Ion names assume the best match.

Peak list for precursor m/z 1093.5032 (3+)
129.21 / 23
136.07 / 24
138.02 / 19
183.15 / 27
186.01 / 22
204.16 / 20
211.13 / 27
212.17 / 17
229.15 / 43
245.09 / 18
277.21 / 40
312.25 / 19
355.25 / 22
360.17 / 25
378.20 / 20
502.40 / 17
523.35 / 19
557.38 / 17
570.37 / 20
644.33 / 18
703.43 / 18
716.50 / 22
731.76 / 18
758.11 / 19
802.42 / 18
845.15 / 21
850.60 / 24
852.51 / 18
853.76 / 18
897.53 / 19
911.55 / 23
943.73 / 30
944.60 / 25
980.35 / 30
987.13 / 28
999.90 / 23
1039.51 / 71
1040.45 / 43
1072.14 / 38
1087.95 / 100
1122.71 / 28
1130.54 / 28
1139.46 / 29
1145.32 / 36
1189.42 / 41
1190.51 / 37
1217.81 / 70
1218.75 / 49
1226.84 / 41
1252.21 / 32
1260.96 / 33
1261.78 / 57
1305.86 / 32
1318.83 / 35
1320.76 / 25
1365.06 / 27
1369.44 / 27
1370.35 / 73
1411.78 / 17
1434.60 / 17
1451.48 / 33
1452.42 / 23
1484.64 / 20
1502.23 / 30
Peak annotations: [(850.60, "y16^2"), (943.73, "y18^2"), (987.13, "y19^2"), (1145.32, "y22^2"), (1189.42, "y23^2"), (1217.81, "y24^2"), (1260.96, "y25^2"), (1451.48, "y28^2"), (277.21, "b2"), (378.20, "b3"), (644.33, "b5"), (758.11, "b6"), (845.15, "b7"), (1039.51, "b20^2"), (360.17, "b3-18"), (1411.78, "b28-18^2"), (136.07, "imm. Y")]
Proposed peptides:
* M[+15.9949]ETYCNSGSTDTSSVINAVTHALTAATPYTR - fairly high, 90%
Elemental formula: C136H216N38O52S2; Precursor error: +0.3 ppm; Intensity explained: 29%; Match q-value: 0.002; Neutral mass: 3277.488 Da; Residues the ladder does not order: M1-E2, Y4-C5, T10-T12, S14-V15, I16-T20, H21-R31

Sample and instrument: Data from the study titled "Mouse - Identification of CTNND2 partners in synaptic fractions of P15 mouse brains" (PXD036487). The sample was obtained from Mus musculus. Experimental condition: strain: Swiss; material: brain synaptic membrane fraction; time: postnatal day 15. Enzyme used for proteolysis: trypsin. MS instrument: Orbitrap Fusion | fragmentation: HCD. Fragment m/z values are accurate only to about 0.5.